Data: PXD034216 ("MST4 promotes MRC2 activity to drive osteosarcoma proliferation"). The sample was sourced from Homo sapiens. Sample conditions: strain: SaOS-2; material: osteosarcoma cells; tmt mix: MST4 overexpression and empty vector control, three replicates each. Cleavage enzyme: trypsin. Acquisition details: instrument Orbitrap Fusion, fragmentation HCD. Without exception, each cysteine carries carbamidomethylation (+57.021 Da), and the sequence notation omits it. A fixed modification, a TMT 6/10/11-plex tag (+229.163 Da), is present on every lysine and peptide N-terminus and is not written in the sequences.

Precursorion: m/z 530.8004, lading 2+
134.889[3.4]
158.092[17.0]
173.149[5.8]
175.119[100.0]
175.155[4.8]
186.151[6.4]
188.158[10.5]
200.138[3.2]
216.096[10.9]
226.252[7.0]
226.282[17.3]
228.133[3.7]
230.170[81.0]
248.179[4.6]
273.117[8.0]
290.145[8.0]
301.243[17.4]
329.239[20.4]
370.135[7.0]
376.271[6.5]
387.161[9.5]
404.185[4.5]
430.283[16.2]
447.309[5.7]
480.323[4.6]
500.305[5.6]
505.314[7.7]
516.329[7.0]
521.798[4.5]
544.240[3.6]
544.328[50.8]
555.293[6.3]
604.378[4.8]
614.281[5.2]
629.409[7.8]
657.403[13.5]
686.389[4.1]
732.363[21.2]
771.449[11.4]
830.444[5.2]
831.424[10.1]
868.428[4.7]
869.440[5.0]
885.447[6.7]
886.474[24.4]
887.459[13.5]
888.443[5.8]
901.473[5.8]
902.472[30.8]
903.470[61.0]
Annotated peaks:
  175.119 y1
  290.145 y2
  404.185 y3
  732.363 y6
  329.239 b1
  430.283 b2
  544.328 b3
  657.403 b4
  771.449 b5
  886.474 b6
  158.092 y1-NH3
  273.117 y2-NH3
  387.161 y3-NH3
  614.281 y5-NH3
  869.440 b6-NH3
  301.243 a1
  516.329 a3
  521.798 p-H2O²⁺
  200.138 internal-NI-CO
  216.096 internal-TN
  228.133 internal-NI
  230.170 intact tag
Interpretation: VTNINDR (almost certain, 99%)
Molecular formula: C41[13C]4H78N13[15N]O15
Calculated mass: 1059.5876 Da
Bond coverage: 6 of 6
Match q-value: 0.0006
Protein's organism: Homo sapiens
Neutral mass: 1059.586 Da
Residues the ladder does not order: none